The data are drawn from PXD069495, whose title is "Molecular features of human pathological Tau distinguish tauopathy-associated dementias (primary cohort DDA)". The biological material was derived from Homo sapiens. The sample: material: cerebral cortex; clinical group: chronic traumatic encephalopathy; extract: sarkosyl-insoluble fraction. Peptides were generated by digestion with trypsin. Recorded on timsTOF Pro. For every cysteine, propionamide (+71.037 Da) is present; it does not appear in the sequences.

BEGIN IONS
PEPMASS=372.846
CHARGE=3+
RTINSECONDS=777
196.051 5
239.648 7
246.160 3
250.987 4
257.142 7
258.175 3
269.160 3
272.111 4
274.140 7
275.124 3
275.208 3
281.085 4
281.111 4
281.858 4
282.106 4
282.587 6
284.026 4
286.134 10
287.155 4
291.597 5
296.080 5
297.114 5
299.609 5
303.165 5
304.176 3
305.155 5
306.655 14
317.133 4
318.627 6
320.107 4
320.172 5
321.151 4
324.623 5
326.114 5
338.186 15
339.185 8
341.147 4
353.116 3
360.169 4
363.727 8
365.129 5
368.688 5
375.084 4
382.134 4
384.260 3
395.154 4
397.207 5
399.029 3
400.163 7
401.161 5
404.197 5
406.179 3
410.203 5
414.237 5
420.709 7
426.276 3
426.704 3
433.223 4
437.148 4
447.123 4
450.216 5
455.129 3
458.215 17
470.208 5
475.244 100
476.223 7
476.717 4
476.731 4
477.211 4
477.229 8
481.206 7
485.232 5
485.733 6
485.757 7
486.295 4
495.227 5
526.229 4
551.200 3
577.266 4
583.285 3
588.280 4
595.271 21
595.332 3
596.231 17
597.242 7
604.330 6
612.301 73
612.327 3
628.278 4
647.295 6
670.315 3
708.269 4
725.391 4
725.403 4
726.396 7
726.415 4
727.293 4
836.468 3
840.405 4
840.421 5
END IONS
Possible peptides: {"FEDIHHYR": 0.99}
Formula: C51H69N15O14
Bond coverage: 6 of 7
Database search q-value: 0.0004
Protein: GTPase KRas (KRAS, P01116)
Location: 90-97
Neutral mass: 1115.516 Da
Fragment annotation:
ion	m/z
y4^2	306.655
y2-H2O	320.172
y2-NH3	321.151
y2	338.186
y6^2	420.709
y3-NH3	458.215
y3	475.244
y7-H2O^2	476.223
y7-NH3^2	476.717
y7^2	485.232
y4-NH3	595.271
y4	612.301
y5	725.391
y6	840.405